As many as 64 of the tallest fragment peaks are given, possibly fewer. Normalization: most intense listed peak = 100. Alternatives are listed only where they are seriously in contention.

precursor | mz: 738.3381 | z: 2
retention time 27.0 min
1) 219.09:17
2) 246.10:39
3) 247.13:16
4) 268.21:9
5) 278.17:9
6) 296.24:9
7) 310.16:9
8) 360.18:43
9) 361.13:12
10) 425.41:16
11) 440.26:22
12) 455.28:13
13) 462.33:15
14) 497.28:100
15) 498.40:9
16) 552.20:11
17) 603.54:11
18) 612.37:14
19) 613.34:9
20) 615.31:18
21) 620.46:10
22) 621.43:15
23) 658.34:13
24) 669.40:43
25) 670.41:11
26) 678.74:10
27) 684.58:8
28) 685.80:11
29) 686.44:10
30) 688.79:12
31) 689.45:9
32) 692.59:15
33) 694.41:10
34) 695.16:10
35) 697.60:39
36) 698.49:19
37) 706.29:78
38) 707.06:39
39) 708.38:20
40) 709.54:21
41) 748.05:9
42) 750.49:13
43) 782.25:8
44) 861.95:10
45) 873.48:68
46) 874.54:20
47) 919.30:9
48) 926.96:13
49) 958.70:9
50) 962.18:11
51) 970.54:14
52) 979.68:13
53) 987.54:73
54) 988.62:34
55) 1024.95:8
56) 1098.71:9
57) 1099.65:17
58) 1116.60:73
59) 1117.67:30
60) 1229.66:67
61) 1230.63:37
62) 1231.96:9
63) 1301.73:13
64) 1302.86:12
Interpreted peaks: 497.28 y4+ | 1116.60 y10+ | 987.54 y9+ | 873.48 y8+ | 1229.66 y11+ | 669.40 y6+ | 360.18 b3+ | 246.10 y2+ | 988.62 y9+ 13C | 1117.67 y10+ 13C | 440.26 y3+ | 874.54 y8+ 13C | 708.38 y7-H2O+ | 615.31 y11++ | 219.09 a2+ | 612.37 y5+ | 1301.73 b12+ | 750.49 b6+ | 1302.86 b12+ 13C | 361.13 b3+ 13C | 670.41 y6+ 13C | 498.40 y4+ 13C
Peptide: M[Oxidation]VLENFGGDGH[Carbamidomethyl]AR - 90%
Formula: C61H94N20O21S
Theoretical neutral mass: 1474.6623 Da
Share of listed intensity explained: 54%
Bond coverage: 11 of 12
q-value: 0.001
Measured neutral mass: 1474.662 Da
Order not fixed by the main ion series: M1-V2

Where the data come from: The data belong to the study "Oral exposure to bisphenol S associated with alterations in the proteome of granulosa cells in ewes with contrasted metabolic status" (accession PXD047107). Origin (species): Ovis aries. The sample: strain: Ile-de-France; material: granulosa cells from preovulatory follicles; fraction: gel band 3. The protease used was trypsin. Analysis was carried out on LTQ Orbitrap Velos. Fragment masses are of low resolution, good to about 0.5 m/z.